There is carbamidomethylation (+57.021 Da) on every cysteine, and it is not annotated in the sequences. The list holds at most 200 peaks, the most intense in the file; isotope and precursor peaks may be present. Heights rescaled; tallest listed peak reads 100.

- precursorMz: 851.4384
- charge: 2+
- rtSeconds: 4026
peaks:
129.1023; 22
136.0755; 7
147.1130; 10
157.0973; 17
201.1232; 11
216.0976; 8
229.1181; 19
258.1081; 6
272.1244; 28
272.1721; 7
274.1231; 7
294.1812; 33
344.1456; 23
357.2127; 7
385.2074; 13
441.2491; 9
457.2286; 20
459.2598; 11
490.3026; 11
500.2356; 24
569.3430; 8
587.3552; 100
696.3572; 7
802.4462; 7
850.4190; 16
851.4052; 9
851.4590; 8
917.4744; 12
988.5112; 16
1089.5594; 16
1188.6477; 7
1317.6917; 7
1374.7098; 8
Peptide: [Carbamyl]-LDLDLTADSQPPVFK [confident, 99%]
Mods: carbamylation on the N-terminus | Elemental formula: C76H120N18O26 | Theoretical neutral mass: 1700.8621 Da | Cleavages seen: 12 of 14 | Taxon: Homo sapiens | Precursor neutral mass: 1700.862 Da
Marked peaks:
- 587.3552: y(5)
- 294.1812: y(2)
- 272.1244: b(2)
- 500.2356: b(4)
- 344.1456: internal DLD
- 129.1023: a(1)
- 457.2286: internal DLDL
- 229.1181: internal DL
- 157.0973: b(1)
- 1089.5594: y(10)
- 988.5112: y(9)
- 385.2074: b(3)
- 917.4744: y(8)
- 201.1232: internal DL-CO
- 490.3026: y(4)
- 147.1130: y(1)
- 441.2491: internal PPVF
- 216.0976: internal SQ
- 696.3572: b(6)-H2O
- 802.4462: y(7)
- 357.2127: a(3)

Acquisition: Derived from Homo sapiens. Conditions of this sample: clinical group: histologically normal; time: adult; material: monocytes; extract: basic reversed-phase peptide fractionation; method: basic reversed-phase fractionation, LTQ Orbitrap Elite; fraction: 13. Digest: trypsin. The spectra were recorded with HCD fragmentation.